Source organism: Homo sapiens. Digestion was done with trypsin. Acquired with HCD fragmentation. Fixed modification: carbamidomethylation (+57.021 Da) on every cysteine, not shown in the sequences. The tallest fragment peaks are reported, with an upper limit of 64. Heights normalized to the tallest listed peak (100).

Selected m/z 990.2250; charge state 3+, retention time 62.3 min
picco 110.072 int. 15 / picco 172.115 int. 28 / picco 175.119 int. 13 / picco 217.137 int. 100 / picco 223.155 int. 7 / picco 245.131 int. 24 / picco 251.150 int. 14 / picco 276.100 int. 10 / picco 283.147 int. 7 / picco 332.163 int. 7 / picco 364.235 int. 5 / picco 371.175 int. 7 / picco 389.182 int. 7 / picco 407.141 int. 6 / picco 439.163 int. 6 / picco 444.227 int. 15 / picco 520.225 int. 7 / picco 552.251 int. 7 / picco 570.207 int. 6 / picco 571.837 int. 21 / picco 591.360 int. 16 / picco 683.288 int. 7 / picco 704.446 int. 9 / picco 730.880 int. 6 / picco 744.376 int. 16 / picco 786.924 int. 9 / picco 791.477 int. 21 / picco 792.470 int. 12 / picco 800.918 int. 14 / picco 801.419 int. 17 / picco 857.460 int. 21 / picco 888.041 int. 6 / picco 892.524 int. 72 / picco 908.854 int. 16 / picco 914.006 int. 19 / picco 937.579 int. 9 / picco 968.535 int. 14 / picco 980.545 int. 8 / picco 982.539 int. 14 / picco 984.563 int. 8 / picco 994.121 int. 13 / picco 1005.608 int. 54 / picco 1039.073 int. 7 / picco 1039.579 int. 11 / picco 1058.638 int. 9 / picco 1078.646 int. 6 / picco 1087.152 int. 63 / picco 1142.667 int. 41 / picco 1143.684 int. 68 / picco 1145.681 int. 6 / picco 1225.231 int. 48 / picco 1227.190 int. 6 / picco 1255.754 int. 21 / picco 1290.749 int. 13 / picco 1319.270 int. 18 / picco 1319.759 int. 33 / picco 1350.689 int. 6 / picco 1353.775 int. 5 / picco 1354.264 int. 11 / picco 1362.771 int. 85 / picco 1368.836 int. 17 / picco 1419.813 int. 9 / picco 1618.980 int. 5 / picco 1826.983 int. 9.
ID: MISGMYLGEIVRHILLHLTSLGVLFR
Conf.: secure
Modifications: none
Mass error: -0.8 ppm
Backbone bonds with an ion: 21 of 25
Taxon: Homo sapiens
Assignments: Imm-H at 110.07, y1 at 175.12, a2 at 217.14, int HI-CO at 223.16, b2 at 245.13, int HI at 251.15, int SGM at 276.10, b3 at 332.16, int HIL at 364.24, b4-H2O at 371.18, b4 at 389.18, int SGMY at 439.16, b5 at 520.23, y10++ at 571.84, y5 at 591.36, b6 at 683.29, y6 at 704.45, b13++ at 744.38, y7 at 791.48, b14++ at 800.92, b14++ isotope at 801.42, b15++ at 857.46, y15++ at 888.04, y8 at 892.52, y24+++ at 908.85, b16++ at 914.01, y16++ at 937.58, b17++ at 982.54, y17++ at 994.12, y9 at 1005.61, b18++ at 1039.07, b18++ isotope at 1039.58, y18++ at 1058.64, y19-NH3++ at 1078.65, y19++ at 1087.15, y10 at 1142.67, y20++ at 1143.68, y21++ at 1225.23, y11 at 1255.75, y22++ at 1290.75, y23++ at 1319.27, b12 at 1350.69, y24-H2O++ at 1353.78, y24-NH3++ at 1354.26, y24++ at 1362.77, y12 at 1368.84, y14 at 1618.98, b16 at 1826.98